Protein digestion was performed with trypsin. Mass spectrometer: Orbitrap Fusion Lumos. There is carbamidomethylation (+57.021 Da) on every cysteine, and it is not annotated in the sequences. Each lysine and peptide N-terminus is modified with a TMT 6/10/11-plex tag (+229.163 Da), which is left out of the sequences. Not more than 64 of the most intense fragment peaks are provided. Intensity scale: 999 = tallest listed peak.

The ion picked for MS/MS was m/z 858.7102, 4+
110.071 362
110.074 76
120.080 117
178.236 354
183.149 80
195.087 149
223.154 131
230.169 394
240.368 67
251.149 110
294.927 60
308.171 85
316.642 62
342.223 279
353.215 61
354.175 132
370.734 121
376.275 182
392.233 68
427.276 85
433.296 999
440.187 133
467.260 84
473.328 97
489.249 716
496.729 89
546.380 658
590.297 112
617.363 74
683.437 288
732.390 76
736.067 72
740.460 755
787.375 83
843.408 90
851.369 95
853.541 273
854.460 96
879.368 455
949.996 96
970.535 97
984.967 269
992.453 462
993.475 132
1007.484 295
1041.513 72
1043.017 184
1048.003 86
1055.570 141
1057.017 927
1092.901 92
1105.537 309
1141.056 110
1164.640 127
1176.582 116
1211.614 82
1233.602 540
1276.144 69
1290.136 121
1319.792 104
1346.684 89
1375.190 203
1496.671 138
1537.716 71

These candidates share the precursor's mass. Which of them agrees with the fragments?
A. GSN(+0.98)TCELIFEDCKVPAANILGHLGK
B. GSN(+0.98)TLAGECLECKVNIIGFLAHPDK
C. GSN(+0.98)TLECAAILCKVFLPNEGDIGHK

Which one? A, GSN(+0.98)TCELIFEDCKVPAANILGHLGK. Matched ions (b and y): 24 for A, 4 for B and 7 for C.

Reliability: strong
Labelled peaks: 376.28 is y1, 433.30 is y2, 546.38 is y3, 683.44 is y4, 342.22 is y4²⁺, 740.46 is y5, 370.73 is y5²⁺, 853.54 is y6, 427.28 is y6²⁺, 1319.79 is y11, 489.25 is b3, 590.30 is b4, 879.37 is b6, 992.45 is b7, 1105.54 is b8, 1496.67 is b11, 1007.48 is b13²⁺, 1057.02 is b14²⁺, 1141.06 is b16²⁺, 1176.58 is b17²⁺, 1233.60 is b18²⁺, 1290.14 is b19²⁺, 1346.68 is b20²⁺, 1375.19 is b21²⁺, 851.37 is a6, 854.46 is p-NH3⁴⁺, 195.09 is internal-GH, 223.15 is internal-HL-CO, 251.15 is internal-HL, 308.17 is internal-LGH, 354.18 is internal-PAAN, 467.26 is internal-PAANI, 617.36 is internal-CKV, 732.39 is internal-DCKV, 110.07 is immonium H, 120.08 is immonium F, 230.17 is tag ion